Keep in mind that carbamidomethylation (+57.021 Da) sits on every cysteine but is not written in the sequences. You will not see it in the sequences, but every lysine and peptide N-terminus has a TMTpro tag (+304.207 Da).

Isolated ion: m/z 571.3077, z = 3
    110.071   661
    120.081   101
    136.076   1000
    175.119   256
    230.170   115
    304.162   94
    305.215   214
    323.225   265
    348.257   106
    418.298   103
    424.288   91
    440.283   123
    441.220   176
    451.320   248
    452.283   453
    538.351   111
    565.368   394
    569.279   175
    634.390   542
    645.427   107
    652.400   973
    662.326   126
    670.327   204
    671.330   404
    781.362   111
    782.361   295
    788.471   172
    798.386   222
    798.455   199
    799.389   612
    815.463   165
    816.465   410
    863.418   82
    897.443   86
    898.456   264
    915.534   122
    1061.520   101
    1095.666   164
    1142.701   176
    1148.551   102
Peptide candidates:
1. FLSYVQTQHER, 99%
Modified residues: only the fixed ones; Molecular formula: C71[13C]7H119N19[15N]2O22; Monoisotopic mass: 1710.9014 Da; Precursor error: -0.1 ppm; Matched intensity: 56%; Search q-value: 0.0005
Annotation:
    110.071   661 imm H
    120.081   101 imm F
    136.076   1000 imm Y
    175.119   256 y1
    230.170   115 n/a
    304.162   94 y2
    305.215   214 whole tag
    323.225   265 n/a
    348.257   106 n/a
    418.298   103 n/a
    424.288   91 a1
    440.283   123 n/a
    441.220   176 y3
    451.320   248 n/a
    452.283   453 b1
    538.351   111 n/a
    565.368   394 b2
    569.279   175 y4
    634.390   542 b3-H2O
    645.427   107 n/a
    652.400   973 b3
    662.326   126 n/a
    670.327   204 y5
    671.330   404 n/a
    781.362   111 y6-NH3
    782.361   295 n/a
    788.471   172 n/a
    798.386   222 y6
    798.455   199 n/a
    799.389   612 n/a
    815.463   165 b4
    816.465   410 n/a
    863.418   82 n/a
    897.443   86 n/a
    898.456   264 n/a
    915.534   122 n/a
    1061.520   101 n/a
    1095.666   164 n/a
    1142.701   176 n/a
    1148.551   102 n/a

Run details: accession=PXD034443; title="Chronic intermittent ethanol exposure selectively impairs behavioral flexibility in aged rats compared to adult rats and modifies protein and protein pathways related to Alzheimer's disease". Derived from Rattus norvegicus. Conditions of this sample: material: hippocampus; time: aged (70 weeks old at start); tmt mix: ethanol gavage and water gavage rats; fraction: 13. Digestion enzyme: trypsin. Instrument | Q Exactive HF.